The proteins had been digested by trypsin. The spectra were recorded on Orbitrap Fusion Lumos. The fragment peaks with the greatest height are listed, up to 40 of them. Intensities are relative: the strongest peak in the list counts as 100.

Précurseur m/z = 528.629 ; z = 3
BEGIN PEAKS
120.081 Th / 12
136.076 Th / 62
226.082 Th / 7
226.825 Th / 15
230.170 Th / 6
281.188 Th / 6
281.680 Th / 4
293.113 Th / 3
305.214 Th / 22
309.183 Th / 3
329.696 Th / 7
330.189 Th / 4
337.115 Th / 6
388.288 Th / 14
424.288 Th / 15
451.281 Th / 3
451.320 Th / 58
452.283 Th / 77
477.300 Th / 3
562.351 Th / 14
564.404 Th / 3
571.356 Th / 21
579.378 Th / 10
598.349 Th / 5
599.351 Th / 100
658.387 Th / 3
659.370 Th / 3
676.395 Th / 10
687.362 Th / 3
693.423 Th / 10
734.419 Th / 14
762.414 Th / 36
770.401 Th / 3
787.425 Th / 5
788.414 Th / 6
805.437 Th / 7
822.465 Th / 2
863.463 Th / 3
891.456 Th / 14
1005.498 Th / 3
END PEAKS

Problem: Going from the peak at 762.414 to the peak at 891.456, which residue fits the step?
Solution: A residue mass of 129.043, that of glutamate (E), matches the observed gap of 129.042.

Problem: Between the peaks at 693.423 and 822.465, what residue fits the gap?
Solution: The two peaks differ by 129.042; this matches glutamate (E), residue mass 129.043.

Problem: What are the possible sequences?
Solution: [TMTpro]-FFYENQK[TMTpro]
Est. probability: 0.99

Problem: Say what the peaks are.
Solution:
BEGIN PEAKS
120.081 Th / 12 Imm-F
136.076 Th / 62 Imm-Y
226.082 Th / 7 unknown
226.825 Th / 15 unknown
230.170 Th / 6 unknown
281.188 Th / 6 unknown
281.680 Th / 4 y2-NH3^2
293.113 Th / 3 int(YE)
305.214 Th / 22 tag ion
309.183 Th / 3 unknown
329.696 Th / 7 unknown
330.189 Th / 4 unknown
337.115 Th / 6 unknown
388.288 Th / 14 unknown
424.288 Th / 15 a1
451.281 Th / 3 unknown
451.320 Th / 58 y1
452.283 Th / 77 b1
477.300 Th / 3 unknown
562.351 Th / 14 y2-NH3
564.404 Th / 3 unknown
571.356 Th / 21 a2
579.378 Th / 10 y2
598.349 Th / 5 unknown
599.351 Th / 100 b2
658.387 Th / 3 unknown
659.370 Th / 3 unknown
676.395 Th / 10 y3-NH3
687.362 Th / 3 unknown
693.423 Th / 10 y3
734.419 Th / 14 a3
762.414 Th / 36 b3
770.401 Th / 3 unknown
787.425 Th / 5 unknown
788.414 Th / 6 unknown
805.437 Th / 7 y4-NH3
822.465 Th / 2 y4
863.463 Th / 3 a4
891.456 Th / 14 b4
1005.498 Th / 3 b5
END PEAKS

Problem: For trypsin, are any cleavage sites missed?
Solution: No, none.

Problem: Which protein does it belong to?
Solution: 5'-nucleotidase (Bd3551, Q6MHJ1), residues 249 to 255.

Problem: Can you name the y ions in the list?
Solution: y1, y2, y3 and y4.